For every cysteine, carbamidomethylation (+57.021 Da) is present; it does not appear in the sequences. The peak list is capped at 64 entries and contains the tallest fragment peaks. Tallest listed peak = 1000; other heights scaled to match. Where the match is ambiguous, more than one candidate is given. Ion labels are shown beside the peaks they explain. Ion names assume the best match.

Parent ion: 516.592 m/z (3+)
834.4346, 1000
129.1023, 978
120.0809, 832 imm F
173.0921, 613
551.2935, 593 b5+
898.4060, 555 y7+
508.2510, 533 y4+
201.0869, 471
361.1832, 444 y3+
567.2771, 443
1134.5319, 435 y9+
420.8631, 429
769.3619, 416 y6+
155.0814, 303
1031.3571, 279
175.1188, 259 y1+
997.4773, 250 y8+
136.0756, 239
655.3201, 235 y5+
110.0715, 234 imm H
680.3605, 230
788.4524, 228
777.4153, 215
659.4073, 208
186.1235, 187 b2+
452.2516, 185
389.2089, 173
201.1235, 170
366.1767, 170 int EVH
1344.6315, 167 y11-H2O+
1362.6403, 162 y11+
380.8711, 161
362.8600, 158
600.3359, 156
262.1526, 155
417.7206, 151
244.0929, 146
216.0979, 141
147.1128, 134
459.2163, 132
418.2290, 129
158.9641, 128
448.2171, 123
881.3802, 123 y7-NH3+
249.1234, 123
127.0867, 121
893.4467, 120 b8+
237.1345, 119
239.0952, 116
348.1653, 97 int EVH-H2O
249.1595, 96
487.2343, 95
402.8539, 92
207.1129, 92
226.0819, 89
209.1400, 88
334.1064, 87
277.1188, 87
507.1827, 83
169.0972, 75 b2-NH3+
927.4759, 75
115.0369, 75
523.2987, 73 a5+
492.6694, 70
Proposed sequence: GKEVHVENFFGER
Confidence: 99%
Competing matches: none found
PTMs: none
Formula: C69H102N20O21
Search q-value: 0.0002
Species: Nitrososphaera viennensis
Observed mass: 1546.754 Da
Stretches of unproven order: G1-K2, E3-V4, G11-E12

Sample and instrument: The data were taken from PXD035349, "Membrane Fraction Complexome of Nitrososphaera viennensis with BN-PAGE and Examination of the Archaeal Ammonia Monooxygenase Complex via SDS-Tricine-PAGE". This sample is of Nitrososphaera viennensis EN76 origin. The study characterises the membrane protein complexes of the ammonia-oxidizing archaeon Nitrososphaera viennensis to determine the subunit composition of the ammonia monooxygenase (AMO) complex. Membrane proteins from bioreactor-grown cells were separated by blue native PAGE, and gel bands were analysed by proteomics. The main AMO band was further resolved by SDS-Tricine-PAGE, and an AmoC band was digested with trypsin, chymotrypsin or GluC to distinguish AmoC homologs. Sample conditions: strain: EN76; material: membrane fraction; medium: freshwater medium with ammonium chloride and pyruvate; setting: continuous bioreactor culture; extract: n-dodecyl-beta-D-maltoside solubilised membrane proteins, gel bands. Proteins were subjected to digestion with trypsin. For these measurements the instrument was Q Exactive HF. Fragments with a clear isotope pattern were recalculated as singly charged ions.